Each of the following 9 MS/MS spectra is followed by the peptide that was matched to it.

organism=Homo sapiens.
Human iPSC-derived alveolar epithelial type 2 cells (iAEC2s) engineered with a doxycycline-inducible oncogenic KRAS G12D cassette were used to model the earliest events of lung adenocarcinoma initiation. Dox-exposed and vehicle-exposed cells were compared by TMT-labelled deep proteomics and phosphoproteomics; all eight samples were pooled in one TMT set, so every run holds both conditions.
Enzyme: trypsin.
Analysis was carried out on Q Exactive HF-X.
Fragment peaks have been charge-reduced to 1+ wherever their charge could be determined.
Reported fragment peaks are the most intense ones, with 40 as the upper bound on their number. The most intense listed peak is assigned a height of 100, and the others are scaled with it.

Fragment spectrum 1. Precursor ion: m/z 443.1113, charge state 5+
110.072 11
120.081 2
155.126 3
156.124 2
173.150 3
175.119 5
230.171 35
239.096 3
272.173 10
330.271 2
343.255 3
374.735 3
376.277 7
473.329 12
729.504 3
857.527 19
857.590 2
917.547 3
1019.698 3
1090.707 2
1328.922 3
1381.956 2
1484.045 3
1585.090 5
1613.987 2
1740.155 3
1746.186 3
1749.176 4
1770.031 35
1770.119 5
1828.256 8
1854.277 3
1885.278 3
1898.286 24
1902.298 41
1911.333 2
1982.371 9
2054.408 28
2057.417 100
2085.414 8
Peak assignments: 376.277 y1, 473.329 y2, 1911.333 y9, 729.504 b3, 1381.956 b7, 230.171 whole tag
ID: [TMT6plex]-AAK[TMT6plex]PK[TMT6plex]VVK[TMT6plex]PK[TMT6plex], high
Protein's organism: Homo sapiens

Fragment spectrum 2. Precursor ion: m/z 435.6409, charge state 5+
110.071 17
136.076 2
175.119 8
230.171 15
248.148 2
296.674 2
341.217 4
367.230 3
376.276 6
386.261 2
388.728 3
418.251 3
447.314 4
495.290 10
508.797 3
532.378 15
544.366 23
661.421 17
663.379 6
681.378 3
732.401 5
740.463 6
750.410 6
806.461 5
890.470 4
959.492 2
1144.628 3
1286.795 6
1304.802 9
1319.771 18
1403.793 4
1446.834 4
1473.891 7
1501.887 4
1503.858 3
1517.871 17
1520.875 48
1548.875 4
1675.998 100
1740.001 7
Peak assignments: 376.276 y1, 447.314 y2, 544.366 y3, 341.217 y4++, 367.230 b1, 495.290 b2, 248.148 b2++, 296.674 b3++, 663.379 b4, 750.410 b5, 732.401 b5-H2O, 890.470 b7-H2O, 110.071 imm. H, 230.171 whole tag
ID: [TMT6plex]-HQPASASSTAASPAHPAK[TMT6plex], very high
Protein's organism: Homo sapiens

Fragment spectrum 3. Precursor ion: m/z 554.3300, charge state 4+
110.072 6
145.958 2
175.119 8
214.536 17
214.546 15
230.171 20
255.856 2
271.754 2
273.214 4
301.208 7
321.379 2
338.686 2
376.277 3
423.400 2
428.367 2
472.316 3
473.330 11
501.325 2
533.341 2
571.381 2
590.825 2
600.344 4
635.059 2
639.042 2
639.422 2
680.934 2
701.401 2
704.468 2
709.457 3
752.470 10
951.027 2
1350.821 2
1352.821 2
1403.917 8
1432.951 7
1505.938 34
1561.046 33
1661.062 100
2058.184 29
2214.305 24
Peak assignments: 376.277 y1, 473.330 y2, 600.344 y9++, 301.208 b1, 701.401 b9++, 709.457 y4-NH3, 273.214 a1, 2214.305 parent, 230.171 whole tag
ID: [TMT6plex]-AQK[TMT6plex]QTPMASSPRPK[TMT6plex], high
Protein's organism: Homo sapiens

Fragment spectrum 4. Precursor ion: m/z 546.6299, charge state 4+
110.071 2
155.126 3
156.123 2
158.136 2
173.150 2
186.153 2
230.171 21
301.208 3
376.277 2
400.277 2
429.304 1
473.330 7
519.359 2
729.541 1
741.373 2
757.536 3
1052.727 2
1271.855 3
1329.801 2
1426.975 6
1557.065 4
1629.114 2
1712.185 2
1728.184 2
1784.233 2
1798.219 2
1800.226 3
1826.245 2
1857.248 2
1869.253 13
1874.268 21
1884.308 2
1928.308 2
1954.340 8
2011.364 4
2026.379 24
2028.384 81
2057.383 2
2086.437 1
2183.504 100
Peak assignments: 376.277 y1, 473.330 y2, 1426.975 y7, 1784.233 y8, 301.208 b1, 400.277 b2, 757.536 b3, 729.541 a3, 2183.504 parent, 230.171 whole tag
ID: [TMT6plex]-AVK[TMT6plex]PK[TMT6plex]AAK[TMT6plex]PK[TMT6plex], high

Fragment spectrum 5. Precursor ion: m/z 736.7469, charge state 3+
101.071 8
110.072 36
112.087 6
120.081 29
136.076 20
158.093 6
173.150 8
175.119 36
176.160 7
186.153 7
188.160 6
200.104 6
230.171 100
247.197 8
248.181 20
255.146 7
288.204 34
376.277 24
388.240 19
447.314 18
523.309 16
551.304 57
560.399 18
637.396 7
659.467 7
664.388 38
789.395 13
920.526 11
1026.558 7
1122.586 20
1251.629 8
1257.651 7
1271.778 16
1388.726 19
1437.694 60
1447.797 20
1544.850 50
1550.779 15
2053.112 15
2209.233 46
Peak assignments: 175.119 y1, 288.204 y2, 789.395 y7, 1447.797 y11, 1544.850 y12, 388.240 b2, 551.304 b3, 664.388 b4, 158.093 y1-NH3, 523.309 a3, 112.087 imm. R-NH3, 120.081 imm. F, 136.076 imm. Y, 230.171 whole tag
ID: [TMT6plex]-GTYIPPGK[TMT6plex]FPSGMEIR, high
Protein's organism: Homo sapiens

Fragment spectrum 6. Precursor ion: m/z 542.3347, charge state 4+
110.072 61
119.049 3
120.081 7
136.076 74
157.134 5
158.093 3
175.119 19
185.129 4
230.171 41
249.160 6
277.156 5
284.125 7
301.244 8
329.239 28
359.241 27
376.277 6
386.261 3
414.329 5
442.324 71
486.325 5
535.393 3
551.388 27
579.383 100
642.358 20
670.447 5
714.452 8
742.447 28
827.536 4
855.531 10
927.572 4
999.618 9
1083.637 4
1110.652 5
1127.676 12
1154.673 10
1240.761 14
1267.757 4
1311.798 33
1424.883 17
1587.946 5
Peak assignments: 175.119 y1, 359.241 y3, 642.358 y6, 999.618 y7, 1127.676 y8, 1240.761 y9, 1311.798 y10, 1424.883 y11, 1587.946 y12, 329.239 b1, 442.324 b2, 579.383 b3, 742.447 b4, 855.531 b5, 158.093 y1-NH3, 1110.652 y8-NH3, 301.244 a1, 414.329 a2, 551.388 a3, 714.452 a4, 827.536 a5, 157.134 LA-CO internal, 185.129 LA internal, 249.160 YL-CO internal, 277.156 YL internal, 284.125 PAD internal, 486.325 QK[TMT6plex] internal, 670.447 AIQK[TMT6plex] internal, 110.072 imm. H, 136.076 imm. Y, 230.171 whole tag
ID: [TMT6plex]-VLHYLAIQK[TMT6plex]PADLAR, very high
Protein's organism: Homo sapiens

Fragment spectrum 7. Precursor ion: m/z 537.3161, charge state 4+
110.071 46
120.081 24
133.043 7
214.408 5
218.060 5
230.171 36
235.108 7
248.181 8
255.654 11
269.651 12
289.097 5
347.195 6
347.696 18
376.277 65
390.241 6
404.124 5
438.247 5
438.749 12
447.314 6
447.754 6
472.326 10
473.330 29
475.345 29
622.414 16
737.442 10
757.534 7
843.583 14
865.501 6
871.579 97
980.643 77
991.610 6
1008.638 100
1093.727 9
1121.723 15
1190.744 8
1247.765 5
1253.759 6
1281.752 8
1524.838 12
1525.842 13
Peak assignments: 376.277 y1, 475.345 y2, 622.414 y3, 737.442 y4, 865.501 y6, 757.534 b3, 871.579 b4, 1008.638 b5, 1121.723 b6, 1281.752 b7, 1524.838 b10, 991.610 b5-NH3, 843.583 a4, 980.643 a5, 1093.727 a6, 1253.759 a7, 218.060 C[Carbamidomethyl]G internal, 289.097 C[Carbamidomethyl]GA internal, 404.124 C[Carbamidomethyl]GAD internal, 110.071 imm. H, 120.081 imm. F, 133.043 imm. C(cam), 230.171 whole tag, 1525.842 b10 13C
ID: [TMT6plex]-GK[TMT6plex]LNHLC[Carbamidomethyl]GADFVK[TMT6plex], very high
Protein's organism: Homo sapiens

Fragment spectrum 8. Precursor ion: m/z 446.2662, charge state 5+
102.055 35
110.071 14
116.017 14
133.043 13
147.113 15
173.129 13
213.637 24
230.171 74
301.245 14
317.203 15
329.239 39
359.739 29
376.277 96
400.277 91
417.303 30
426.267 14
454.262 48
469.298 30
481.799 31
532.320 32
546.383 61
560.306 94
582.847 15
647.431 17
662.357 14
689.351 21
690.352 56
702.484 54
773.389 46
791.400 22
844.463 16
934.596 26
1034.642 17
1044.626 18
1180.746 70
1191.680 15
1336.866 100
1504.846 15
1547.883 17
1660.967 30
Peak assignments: 702.484 y4, 1547.883 y9, 1660.967 y10, 317.203 b1, 454.262 b2, 426.267 a2, 102.055 imm. E, 110.071 imm. H, 230.171 whole tag
ID: [TMT6plex]-SHIIDK[TMT6plex]EEDIGK[TMT6plex]R, high
Protein's organism: Homo sapiens

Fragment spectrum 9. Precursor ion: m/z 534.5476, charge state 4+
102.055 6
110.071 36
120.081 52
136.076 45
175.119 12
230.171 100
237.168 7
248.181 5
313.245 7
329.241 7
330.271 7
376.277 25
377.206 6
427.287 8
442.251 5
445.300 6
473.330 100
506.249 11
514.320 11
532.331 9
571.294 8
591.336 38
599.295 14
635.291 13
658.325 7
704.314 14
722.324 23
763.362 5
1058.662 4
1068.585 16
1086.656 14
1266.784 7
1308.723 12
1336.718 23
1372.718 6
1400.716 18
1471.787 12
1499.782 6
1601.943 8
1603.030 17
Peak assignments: 376.277 y1, 473.330 y2, 237.168 y2++, 1266.784 y7, 377.206 b1, 506.249 b2, 635.291 b3, 722.324 b4, 1400.716 b8, 442.251 b2-CH4SO, 571.294 b3-CH4SO, 658.325 b4-CH4SO, 704.314 b4-H2O, 1336.718 b8-CH4SO, 1499.782 b9-CH4SO, 1372.718 a8, 427.287 SK[TMT6plex]-H2O internal, 445.300 SK[TMT6plex] internal, 514.320 SSK[TMT6plex]-H2O internal, 532.331 SSK[TMT6plex] internal, 102.055 imm. E, 120.081 imm. F, 136.076 imm. Y, 230.171 whole tag
ID: [TMT6plex]-M[Oxidation]EESFSSK[TMT6plex]YVPK[TMT6plex], very high
Protein's organism: Homo sapiens